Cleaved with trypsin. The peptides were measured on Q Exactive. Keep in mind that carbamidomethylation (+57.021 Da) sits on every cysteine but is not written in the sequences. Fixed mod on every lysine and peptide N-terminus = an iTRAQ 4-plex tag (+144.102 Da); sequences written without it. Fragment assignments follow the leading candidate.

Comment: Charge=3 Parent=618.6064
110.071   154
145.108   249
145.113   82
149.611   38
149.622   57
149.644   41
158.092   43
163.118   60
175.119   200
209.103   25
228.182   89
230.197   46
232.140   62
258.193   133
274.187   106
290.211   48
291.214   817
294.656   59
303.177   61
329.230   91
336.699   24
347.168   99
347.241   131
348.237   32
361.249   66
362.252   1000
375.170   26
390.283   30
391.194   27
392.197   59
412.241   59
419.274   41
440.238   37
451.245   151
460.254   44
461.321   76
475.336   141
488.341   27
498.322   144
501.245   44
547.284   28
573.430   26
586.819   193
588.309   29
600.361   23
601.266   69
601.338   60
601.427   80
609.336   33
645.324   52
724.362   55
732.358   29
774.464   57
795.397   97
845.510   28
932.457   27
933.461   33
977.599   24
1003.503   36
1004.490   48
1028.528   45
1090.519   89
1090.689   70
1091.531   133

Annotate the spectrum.
- y1, 291.214
- y2, 451.245
- y3, 588.309
- y3 2+, 294.656
- y4, 645.324
- y5, 732.358
- b1, 232.140
- b2, 347.168
- b3, 460.254
- b4, 547.284
- y1-NH3, 274.187
- Imm-H, 110.071
- cleaved tag, 145.108

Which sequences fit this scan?
  SDLSTEDDDSGHCK 99%

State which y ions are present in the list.
y1, y2, y3, y4 and y5.

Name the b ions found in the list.
b1, b2, b3 and b4.

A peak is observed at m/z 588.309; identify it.
m/z 588.309 corresponds to y3, i.e. the last 3 residues (HCK), charge 1+.